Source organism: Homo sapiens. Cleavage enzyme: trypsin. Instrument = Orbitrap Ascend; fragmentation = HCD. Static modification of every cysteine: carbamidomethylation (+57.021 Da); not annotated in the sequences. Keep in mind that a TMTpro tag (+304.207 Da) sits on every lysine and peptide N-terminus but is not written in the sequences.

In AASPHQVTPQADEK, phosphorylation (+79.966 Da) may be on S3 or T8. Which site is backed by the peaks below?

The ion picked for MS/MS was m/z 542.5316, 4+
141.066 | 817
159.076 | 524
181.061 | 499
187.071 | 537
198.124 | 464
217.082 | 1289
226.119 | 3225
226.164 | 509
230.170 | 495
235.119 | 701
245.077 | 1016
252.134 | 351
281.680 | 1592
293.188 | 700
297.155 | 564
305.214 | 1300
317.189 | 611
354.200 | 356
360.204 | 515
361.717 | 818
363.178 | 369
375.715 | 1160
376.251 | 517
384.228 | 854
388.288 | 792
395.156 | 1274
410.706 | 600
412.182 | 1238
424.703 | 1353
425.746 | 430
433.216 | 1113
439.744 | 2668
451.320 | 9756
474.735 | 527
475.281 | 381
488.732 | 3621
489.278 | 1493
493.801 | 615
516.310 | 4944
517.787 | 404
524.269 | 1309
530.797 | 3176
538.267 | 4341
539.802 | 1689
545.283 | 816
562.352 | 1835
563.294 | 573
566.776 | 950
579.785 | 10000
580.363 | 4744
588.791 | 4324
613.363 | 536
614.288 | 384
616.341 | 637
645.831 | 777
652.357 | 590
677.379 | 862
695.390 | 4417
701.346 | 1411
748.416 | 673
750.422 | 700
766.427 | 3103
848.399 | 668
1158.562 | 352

The signal assigned to b5²⁺ at 424.703, b6²⁺ at 488.732 and b5 at 848.399 is compatible with S3 and not with T8. The site turns out to be S3: AAS[+79.9663]PHQVTPQADEK.

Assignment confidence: 0.99
Interpreted peaks: 579.785 [b8-H2O²⁺] | 451.320 [y1] | 516.310 [b3-H3PO4] | 580.363 [y2] | 695.390 [y3] | 538.267 [b7²⁺] | 588.791 [b8²⁺] | 488.732 [b6²⁺] | 226.119 [internal PQ] | 766.427 [y4] | 439.744 [b6-H3PO4²⁺] | 562.352 [y2-H2O] | 539.802 [b8-H3PO4²⁺] | 281.680 [y2-H2O²⁺] | 489.278 [b7-H3PO4²⁺] | 701.346 [b10²⁺] | 424.703 [b5²⁺] | 305.214 [cleaved tag] | 217.082 [internal DE-CO] | 412.182 [internal PQAD] | 375.715 [b5-H3PO4²⁺] | 245.077 [internal DE] | 677.379 [y3-H2O] | 235.119 [internal PH] | 750.422 [b5-H3PO4] | 748.416 [y4-H2O] | 848.399 [b5] | 652.357 [b10-H3PO4²⁺] | 563.294 [internal PHQVT] | 297.155 [internal PQA] | 187.071 [internal AD] | 613.363 [b4-H3PO4] | 159.076 [internal AD-CO] | 376.251 [b1] | 226.164 [y1²⁺] | 198.124 [internal PQ-CO] | 614.288 [b3] | 363.178 [internal PHQ] | 1158.562 [b8-H2O]